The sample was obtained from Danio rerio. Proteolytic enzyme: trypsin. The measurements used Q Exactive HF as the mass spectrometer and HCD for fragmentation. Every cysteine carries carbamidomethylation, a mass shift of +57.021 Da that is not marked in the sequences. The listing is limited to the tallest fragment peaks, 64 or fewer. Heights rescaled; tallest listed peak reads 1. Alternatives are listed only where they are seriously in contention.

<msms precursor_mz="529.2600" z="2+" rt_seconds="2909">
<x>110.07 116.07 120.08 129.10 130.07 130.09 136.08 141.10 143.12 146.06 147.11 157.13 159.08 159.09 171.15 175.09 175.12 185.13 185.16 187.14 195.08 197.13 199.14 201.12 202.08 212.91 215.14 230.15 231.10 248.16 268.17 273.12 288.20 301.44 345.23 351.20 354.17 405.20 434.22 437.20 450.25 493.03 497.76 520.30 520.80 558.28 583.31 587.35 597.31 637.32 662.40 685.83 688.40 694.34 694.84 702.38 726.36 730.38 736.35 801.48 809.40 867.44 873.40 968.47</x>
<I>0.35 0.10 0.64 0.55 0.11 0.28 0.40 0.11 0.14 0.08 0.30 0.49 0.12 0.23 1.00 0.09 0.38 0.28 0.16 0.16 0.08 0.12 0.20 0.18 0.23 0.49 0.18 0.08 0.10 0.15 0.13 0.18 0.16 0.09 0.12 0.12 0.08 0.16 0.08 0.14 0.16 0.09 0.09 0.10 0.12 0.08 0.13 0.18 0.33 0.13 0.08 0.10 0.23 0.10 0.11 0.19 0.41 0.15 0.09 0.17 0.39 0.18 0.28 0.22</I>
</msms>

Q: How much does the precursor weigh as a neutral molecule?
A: A neutral mass of 1056.505 Da follows from (m/z − 1.00728) × 2.

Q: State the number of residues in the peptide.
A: Residue count: 8.

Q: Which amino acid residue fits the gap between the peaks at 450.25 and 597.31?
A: The gap is 147.06, which matches phenylalanine (F), residue mass 147.07.

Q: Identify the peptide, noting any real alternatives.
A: ALM[+15.9949]EFFQR - high

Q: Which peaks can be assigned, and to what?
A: 120.08 [imm(F)], 157.13 [a2], 175.12 [y1], 185.13 [b2], 268.17 [b3-CH4SO], 405.20 [y6-CH4SO++], 437.20 [y6++], 450.25 [y3], 597.31 [y4], 726.36 [y5], 809.40 [y6-CH4SO], 873.40 [y6], 968.47 [y7-H2O]